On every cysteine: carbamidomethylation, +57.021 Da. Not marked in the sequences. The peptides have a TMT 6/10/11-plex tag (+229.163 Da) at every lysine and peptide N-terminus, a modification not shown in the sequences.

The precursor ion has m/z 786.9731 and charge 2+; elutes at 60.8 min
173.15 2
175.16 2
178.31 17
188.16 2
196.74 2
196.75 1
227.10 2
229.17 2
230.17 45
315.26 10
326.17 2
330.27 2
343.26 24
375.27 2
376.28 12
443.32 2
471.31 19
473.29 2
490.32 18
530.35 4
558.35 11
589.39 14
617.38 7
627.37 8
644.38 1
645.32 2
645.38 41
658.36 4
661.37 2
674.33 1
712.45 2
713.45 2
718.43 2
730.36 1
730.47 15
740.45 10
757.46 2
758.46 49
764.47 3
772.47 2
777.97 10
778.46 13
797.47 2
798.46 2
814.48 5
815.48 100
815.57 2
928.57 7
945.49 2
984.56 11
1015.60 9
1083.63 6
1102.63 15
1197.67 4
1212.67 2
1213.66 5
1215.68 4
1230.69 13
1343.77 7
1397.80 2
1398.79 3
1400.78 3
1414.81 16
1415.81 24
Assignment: LQSSIPEVNK - tentative, 50% or LQSSLPEVNK - tentative, 50%
These differ only by I and L, which have the same mass.
Observed mass: 1571.932 Da
Ion assignments for the leading candidate: 227.10 -> int(PE), 230.17 -> cleaved tag, 315.26 -> a1, 326.17 -> int(PEV), 343.26 -> b1, 376.28 -> y1, 443.32 -> a2, 471.31 -> b2, 473.29 -> y2-NH3, 490.32 -> y2, 530.35 -> a3, 558.35 -> b3, 589.39 -> y3, 617.38 -> a4, 627.37 -> b4-H2O, 645.38 -> b4, 718.43 -> y4, 730.47 -> a5, 740.45 -> b5-H2O, 758.46 -> b5, 777.97 -> precursor-H2O++, 778.46 -> precursor-NH3++, 797.47 -> y5-H2O, 798.46 -> y5-NH3, 815.48 -> y5, 928.57 -> y6, 984.56 -> b7, 1015.60 -> y7, 1083.63 -> b8, 1102.63 -> y8, 1197.67 -> b9, 1212.67 -> y9-H2O, 1213.66 -> y9-NH3, 1230.69 -> y9

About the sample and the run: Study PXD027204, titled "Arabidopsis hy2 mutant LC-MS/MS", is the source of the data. Species of origin: Arabidopsis thaliana. Peptides were generated by digestion with trypsin. Spectra were recorded on Orbitrap Fusion Lumos using HCD fragmentation.